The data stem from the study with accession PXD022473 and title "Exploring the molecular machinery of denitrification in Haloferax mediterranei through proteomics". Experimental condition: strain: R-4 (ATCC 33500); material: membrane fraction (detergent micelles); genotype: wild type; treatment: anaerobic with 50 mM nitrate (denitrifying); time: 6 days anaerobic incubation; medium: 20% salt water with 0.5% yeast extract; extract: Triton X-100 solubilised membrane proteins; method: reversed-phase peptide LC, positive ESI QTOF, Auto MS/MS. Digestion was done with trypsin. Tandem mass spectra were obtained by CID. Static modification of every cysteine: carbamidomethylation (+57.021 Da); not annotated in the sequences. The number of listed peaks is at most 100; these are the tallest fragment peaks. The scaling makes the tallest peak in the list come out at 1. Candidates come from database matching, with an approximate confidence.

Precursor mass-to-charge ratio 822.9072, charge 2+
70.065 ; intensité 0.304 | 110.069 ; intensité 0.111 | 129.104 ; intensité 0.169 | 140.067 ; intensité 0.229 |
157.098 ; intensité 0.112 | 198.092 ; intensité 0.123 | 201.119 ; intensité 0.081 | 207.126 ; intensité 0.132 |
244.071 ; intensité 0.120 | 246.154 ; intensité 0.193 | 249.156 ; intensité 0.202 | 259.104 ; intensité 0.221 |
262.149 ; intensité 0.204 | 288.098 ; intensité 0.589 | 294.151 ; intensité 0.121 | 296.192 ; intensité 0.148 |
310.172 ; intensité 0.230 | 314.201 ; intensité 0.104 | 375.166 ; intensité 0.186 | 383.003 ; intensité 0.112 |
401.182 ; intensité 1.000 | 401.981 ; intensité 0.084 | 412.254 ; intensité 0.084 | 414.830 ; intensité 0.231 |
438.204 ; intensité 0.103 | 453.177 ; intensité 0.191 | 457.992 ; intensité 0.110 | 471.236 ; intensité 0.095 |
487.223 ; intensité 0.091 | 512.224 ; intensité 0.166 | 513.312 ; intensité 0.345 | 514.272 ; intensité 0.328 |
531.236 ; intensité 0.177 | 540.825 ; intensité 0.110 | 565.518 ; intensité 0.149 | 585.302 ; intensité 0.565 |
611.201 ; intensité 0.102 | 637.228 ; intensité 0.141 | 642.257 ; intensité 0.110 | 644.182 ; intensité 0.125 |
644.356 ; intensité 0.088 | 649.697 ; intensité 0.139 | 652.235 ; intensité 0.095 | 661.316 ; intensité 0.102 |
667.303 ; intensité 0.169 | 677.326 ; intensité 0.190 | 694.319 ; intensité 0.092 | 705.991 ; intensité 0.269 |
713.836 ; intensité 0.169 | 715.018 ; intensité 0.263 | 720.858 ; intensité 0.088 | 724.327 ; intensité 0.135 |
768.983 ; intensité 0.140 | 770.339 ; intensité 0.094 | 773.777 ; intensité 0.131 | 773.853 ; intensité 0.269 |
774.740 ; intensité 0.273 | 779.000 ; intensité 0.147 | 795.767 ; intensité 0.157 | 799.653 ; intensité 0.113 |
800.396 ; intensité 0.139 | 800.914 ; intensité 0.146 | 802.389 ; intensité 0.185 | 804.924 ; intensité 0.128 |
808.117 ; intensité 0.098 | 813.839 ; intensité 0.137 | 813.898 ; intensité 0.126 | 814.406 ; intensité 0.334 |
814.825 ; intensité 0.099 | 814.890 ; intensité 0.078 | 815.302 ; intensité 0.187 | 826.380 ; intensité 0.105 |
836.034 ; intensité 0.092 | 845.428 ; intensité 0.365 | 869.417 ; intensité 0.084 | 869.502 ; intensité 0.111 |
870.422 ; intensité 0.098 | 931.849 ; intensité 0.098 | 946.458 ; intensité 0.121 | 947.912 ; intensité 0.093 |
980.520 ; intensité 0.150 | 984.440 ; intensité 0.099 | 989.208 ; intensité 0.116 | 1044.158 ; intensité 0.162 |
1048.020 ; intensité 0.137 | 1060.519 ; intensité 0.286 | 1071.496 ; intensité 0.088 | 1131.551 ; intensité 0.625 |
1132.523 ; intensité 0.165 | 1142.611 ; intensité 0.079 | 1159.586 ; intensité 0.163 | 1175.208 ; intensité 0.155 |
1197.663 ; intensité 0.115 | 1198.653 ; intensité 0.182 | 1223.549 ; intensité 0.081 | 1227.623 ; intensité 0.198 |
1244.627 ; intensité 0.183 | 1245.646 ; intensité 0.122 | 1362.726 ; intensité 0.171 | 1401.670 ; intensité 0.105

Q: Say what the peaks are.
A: 70.065 -> imm(P), 246.154 -> y2, 288.098 -> b2, 401.182 -> b3, 412.254 -> int LIAN, 513.312 -> y5, 514.272 -> b4, 585.302 -> b5, 644.356 -> y6, 800.396 -> b7, 813.898 -> p-18^2+, 814.406 -> p-17^2+, 845.428 -> y8, 869.417 -> b8-18, 946.458 -> y9, 984.440 -> b9-17, 1060.519 -> y10, 1131.551 -> y11, 1132.523 -> b10, 1227.623 -> y12-17, 1244.627 -> y12

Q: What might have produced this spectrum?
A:
- (+26.02)-TCLIANTSNMPVAAR 90%